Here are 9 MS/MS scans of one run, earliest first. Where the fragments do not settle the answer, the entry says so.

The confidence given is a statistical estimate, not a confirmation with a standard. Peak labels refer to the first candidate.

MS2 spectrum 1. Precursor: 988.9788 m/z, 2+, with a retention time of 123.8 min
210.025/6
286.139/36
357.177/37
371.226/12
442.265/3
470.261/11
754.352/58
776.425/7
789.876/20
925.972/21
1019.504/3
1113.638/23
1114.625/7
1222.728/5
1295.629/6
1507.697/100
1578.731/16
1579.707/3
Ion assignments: 776.425 -> y7 | 1019.504 -> y9 +QD | 1295.629 -> y11 +FE | 1507.697 -> y13 +PD | 754.352 -> y13²⁺ | 1578.731 -> y14 +A | 789.876 -> y14²⁺ | 286.139 -> b3 +LGD | 470.261 -> b5 +IA | 442.265 -> a5 | 357.177 -> internal-GDIA
Ranking:
  LGDIAPDFEQDSSEGKIR (confidence 0.90)
Residues whose order the peaks leave open: L1-D3, P6-D7, F8-E9, Q10-D11, S12-R18

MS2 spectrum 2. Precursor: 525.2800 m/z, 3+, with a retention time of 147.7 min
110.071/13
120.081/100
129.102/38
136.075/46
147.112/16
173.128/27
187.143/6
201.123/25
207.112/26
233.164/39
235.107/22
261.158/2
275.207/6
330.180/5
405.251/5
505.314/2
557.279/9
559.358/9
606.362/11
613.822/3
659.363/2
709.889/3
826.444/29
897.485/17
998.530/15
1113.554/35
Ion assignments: 147.112 -> y1 +K | 275.207 -> y2 +K | 505.314 -> y4 +MV | 606.362 -> y5 +T | 826.444 -> y7 +GY | 897.485 -> y8 +A | 998.530 -> y9 +T | 1113.554 -> y10 +D | 557.279 -> y10²⁺ | 613.822 -> y11²⁺ +I | 201.123 -> b2 +LS | 129.102 -> y1-H2O | 330.180 -> b3-H2O | 173.128 -> a2 | 207.112 -> internal-SF-CO | 233.164 -> internal-FI-CO | 235.107 -> internal-SF | 261.158 -> internal-FI | 120.081 -> Imm-F | 136.075 -> Imm-Y
Ranking:
  LSFIDTAGYTMVKK (confidence 0.99)
Residues whose order the peaks leave open: L1-S2, G8-Y9, M11-V12

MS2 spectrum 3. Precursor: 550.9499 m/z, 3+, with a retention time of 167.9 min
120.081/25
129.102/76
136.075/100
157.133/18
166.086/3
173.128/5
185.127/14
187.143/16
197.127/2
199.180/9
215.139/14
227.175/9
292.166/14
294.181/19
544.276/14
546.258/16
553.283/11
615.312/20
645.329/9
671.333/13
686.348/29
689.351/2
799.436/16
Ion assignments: 166.086 -> y1 +F | 294.181 -> y2 +K | 544.276 -> y4 +SY | 615.312 -> y5 +A | 686.348 -> y6 +A | 799.436 -> y7 +L | 215.139 -> b2 +LT | 689.351 -> b7 | 197.127 -> b2-H2O | 671.333 -> b7-H2O | 187.143 -> a2 | 157.133 -> internal-LA-CO | 185.127 -> internal-LA | 292.166 -> internal-YK | 120.081 -> Imm-F | 136.075 -> Imm-Y
Ranking:
  LTSSAQTYLAASYKF (confidence 0.99)
Residues whose order the peaks leave open: L1-T2, S3-T7, S12-Y13

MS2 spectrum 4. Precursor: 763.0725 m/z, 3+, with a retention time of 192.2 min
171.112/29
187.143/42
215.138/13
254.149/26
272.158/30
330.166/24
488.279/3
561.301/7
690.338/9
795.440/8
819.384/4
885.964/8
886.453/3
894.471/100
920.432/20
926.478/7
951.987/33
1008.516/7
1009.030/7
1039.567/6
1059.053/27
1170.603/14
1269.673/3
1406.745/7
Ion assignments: 488.279 -> y4 | 795.440 -> y7 +GLH | 926.478 -> y8 +M | 1039.567 -> y9 +L | 1170.603 -> y10 +M | 1269.673 -> y11 +V | 1406.745 -> y12 +H | 894.471 -> y16²⁺ | 951.987 -> y17²⁺ +D | 1008.516 -> y18²⁺ +L | 1059.053 -> y19²⁺ +T | 171.112 -> b2 +AV | 272.158 -> b3 +T | 885.964 -> y16-NH3²⁺ | 254.149 -> b3-H2O | 187.143 -> internal-TL-CO | 215.138 -> internal-TL | 330.166 -> internal-TLD
Ranking:
  AVTLDPNGLHVMLMGLHNQVK (confidence 0.99)
Residues whose order the peaks leave open: A1-V2, P6-L9, G15-H17, N18-K21

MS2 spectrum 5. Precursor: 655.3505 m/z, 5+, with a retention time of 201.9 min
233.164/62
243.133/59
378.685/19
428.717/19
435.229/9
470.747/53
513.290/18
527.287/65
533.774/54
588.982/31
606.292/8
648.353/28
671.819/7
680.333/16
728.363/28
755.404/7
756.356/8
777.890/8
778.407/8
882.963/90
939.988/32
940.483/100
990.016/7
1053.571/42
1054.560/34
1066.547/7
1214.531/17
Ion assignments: 606.292 -> y5 | 428.717 -> y7²⁺ +LH | 1214.531 -> y11 | 671.819 -> y12²⁺ +K | 728.363 -> y13²⁺ +I | 777.890 -> y14²⁺ +V | 882.963 -> y16²⁺ +PL | 588.982 -> y16³⁺ | 939.988 -> y17²⁺ +N | 778.407 -> y21³⁺ | 756.356 -> b6 | 378.685 -> b6²⁺ | 435.229 -> b7²⁺ +L | 940.483 -> b8 +A | 470.747 -> b8²⁺ | 1053.571 -> b9 +L | 527.287 -> b9²⁺ | 648.353 -> b11²⁺ +LE | 233.164 -> a2 | 243.133 -> internal-LE
Ranking:
  LFKDHDLALLEVNPLVIKADGDLHC[Carbamidomethyl]LDAK (confidence 0.90)
Residues whose order the peaks leave open: L1-D6, L10-E11, P14-L15, A19-D22, L23-H24, C25-K29

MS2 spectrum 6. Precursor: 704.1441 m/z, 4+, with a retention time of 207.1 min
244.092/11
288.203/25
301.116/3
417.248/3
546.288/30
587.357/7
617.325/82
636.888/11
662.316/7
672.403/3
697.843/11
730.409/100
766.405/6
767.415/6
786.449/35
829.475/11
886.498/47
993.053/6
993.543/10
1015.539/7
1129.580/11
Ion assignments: 417.248 -> y3 +LER | 546.288 -> y4 +E | 617.325 -> y5 +A | 730.409 -> y6 +I | 829.475 -> y7 +V | 886.498 -> y8 +G | 1015.539 -> y9 +E | 1129.580 -> y10 +N | 587.357 -> b11²⁺ | 636.888 -> b12²⁺ +V | 672.403 -> b13²⁺ +A | 786.449 -> b16²⁺ +GNG | 993.053 -> b20²⁺ | 244.092 -> internal-NE | 301.116 -> internal-NEG
Ranking:
  SIGHDLKPVLIVAGNGLNEGVIAELER (confidence 0.90)
Residues whose order the peaks leave open: S1-I11, G14-G16, L25-R27

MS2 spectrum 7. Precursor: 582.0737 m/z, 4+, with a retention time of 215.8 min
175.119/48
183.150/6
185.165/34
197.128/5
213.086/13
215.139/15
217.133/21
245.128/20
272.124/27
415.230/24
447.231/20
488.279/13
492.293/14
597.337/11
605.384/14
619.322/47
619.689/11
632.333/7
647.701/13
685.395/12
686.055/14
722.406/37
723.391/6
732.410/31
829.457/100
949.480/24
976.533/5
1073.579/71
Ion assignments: 175.119 -> y1 +R | 488.279 -> y4 +ELA | 619.322 -> y5 +M | 732.410 -> y6 +L | 829.457 -> y7 +P | 415.230 -> y7²⁺ | 976.533 -> y8 +F | 1073.579 -> y9 +P | 647.701 -> y17³⁺ | 685.395 -> y18³⁺ +L | 272.124 -> b3 +AAE | 722.406 -> y12-H2O²⁺ | 217.133 -> internal-PF-CO | 245.128 -> internal-PF
Ranking:
  AAELGVSHVLFKPFPLMELAR (confidence 0.90)
Residues whose order the peaks leave open: A1-E3, G5-K12, E18-A20

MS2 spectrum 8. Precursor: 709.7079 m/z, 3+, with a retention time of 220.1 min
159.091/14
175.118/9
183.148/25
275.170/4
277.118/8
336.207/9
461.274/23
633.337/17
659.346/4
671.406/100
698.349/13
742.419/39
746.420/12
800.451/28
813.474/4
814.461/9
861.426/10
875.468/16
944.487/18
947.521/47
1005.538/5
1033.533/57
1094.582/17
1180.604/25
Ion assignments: 275.170 -> y3 +AGK | 461.274 -> y5 +SV | 671.406 -> y7 +PI | 336.207 -> y7²⁺ | 800.451 -> y8 +E | 947.521 -> y9 +F | 1094.582 -> y10 +F | 633.337 -> b5 | 746.420 -> b6 +L | 875.468 -> b7 +E | 1033.533 -> b9 +SA | 1180.604 -> b10 +F | 944.487 -> b8-H2O | 1005.538 -> a9 | 277.118 -> internal-FE
Ranking:
  TRDLFLESAFFEPISVAGK (confidence 0.50)
  TRDIFLESAFFEPISVAGK (confidence 0.50)
I/L variants: identical fragment masses.

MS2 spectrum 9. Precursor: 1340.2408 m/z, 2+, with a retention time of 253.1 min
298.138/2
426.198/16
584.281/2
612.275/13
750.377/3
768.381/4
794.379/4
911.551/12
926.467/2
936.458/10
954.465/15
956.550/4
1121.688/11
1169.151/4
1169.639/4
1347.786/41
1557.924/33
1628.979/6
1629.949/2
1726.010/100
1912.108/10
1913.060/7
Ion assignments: 911.551 -> y9 | 1121.688 -> y11 +PL | 1347.786 -> y13 +PE | 1557.924 -> y15 +PL | 1628.979 -> y16 +A | 1726.010 -> y17 +P | 1912.108 -> y18 +W | 956.550 -> y18²⁺ | 1169.151 -> y22²⁺ | 768.381 -> b8 | 954.465 -> b9 +W | 750.377 -> b8-H2O | 936.458 -> b9-H2O | 926.467 -> a9 | 298.138 -> internal-PAE | 426.198 -> internal-PAEQ | 612.275 -> internal-PAEQW
Ranking:
  AASLPAEQWPAPLPEPLPIEAAGLLK (confidence 0.45)
  AASLPAEQWPAPLPEPLPIEAAGILK (confidence 0.45)
I/L variants: identical fragment masses.

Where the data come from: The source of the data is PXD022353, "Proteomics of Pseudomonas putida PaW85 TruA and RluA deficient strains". Sampled organism(s): Pseudomonas putida KT2440. Sample conditions: strain: PaW85 (KT2440 isogenic); material: whole cells; genotype: rluA deletion; medium: M9 glucose + casamino acids; time: mid-log phase. Protease: trypsin. Recorded on LTQ Orbitrap XL.